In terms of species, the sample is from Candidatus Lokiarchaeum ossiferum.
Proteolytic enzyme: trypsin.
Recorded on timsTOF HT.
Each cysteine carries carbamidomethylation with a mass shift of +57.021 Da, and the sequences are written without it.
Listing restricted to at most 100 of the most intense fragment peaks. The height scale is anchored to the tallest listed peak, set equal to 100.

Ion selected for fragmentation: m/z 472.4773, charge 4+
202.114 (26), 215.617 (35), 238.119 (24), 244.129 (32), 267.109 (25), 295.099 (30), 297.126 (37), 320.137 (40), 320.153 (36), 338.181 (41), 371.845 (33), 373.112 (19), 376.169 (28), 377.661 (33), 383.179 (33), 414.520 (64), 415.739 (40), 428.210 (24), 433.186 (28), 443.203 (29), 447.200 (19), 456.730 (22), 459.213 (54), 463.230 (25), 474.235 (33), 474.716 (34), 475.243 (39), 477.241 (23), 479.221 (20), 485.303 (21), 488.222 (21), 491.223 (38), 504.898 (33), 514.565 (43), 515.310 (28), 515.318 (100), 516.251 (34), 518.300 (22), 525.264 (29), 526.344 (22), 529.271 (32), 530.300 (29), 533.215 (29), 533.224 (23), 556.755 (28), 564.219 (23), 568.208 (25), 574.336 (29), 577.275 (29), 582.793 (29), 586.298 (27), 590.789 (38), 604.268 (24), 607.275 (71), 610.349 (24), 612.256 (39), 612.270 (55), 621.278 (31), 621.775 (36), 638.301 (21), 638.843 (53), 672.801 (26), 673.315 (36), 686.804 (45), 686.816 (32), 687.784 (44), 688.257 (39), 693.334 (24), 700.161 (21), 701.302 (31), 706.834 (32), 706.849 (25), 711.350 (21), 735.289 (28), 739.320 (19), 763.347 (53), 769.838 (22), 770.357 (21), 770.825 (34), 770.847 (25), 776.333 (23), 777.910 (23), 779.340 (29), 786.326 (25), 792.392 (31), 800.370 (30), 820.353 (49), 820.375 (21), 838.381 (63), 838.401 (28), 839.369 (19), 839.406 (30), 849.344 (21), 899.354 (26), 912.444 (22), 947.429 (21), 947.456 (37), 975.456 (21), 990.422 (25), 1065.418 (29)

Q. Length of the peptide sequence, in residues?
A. It has 16 residues.

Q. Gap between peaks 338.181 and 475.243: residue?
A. They sit 137.062 apart, and that matches histidine (H) (residue mass 137.059).

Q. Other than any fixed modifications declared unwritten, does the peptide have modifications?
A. No, there is none to report.

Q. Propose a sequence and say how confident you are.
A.
* HSLHYAEHHEMPSALK: 99%

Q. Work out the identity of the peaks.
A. 338.181 -> b3, 414.520 -> b10^3+, 456.730 -> y8^2+, 475.243 -> b4, 479.221 -> b8-H2O^2+, 488.222 -> b8^2+, 515.318 -> y5, 516.251 -> y9-H2O^2+, 525.264 -> y9^2+, 556.755 -> b9^2+, 612.270 -> b10-H2O^2+, 621.278 -> b10^2+, 621.775 -> b10^2+ isotope, 638.301 -> b5, 686.804 -> b11^2+, 706.834 -> y12^2+, 769.838 -> b13-H2O^2+, 820.375 -> b7-H2O, 838.381 -> b7, 912.444 -> y8, 975.456 -> b8